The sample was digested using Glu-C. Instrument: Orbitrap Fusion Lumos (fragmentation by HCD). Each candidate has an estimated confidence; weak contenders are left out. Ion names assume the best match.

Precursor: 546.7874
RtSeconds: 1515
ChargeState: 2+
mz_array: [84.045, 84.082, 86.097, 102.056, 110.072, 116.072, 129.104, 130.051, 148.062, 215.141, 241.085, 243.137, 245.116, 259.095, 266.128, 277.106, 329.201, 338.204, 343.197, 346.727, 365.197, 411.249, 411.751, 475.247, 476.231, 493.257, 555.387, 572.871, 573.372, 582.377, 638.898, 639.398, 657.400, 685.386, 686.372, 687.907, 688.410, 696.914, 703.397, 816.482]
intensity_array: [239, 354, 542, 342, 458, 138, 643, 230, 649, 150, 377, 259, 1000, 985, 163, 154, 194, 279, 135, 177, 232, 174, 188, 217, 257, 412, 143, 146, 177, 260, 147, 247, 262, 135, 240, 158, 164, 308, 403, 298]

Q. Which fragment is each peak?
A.
148.06 y1
277.11 y2
365.20 b3
493.26 b4
703.40 b6
816.48 b7
130.05 y1-H2O
259.10 y2-H2O
475.25 b4-H2O
476.23 b4-NH3
685.39 b6-H2O
686.37 b6-NH3
343.20 b6-H2O 2+
215.14 internal LE-CO
243.14 internal LE
266.13 internal HQ
84.05 imm(E-H2O)
86.10 imm(L/I)
102.06 imm(E)
110.07 imm(H)

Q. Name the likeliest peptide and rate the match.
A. QVHQPLLEE
Reliability: firm

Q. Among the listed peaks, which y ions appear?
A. y1 and y2.

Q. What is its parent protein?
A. Thyroid transcription factor 1-associated protein 26 (CCDC59, Q9P031), residues 118 to 126.

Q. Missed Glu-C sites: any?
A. Missed cleavage count: 1; located after E8.

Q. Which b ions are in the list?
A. b3, b4, b6 and b7.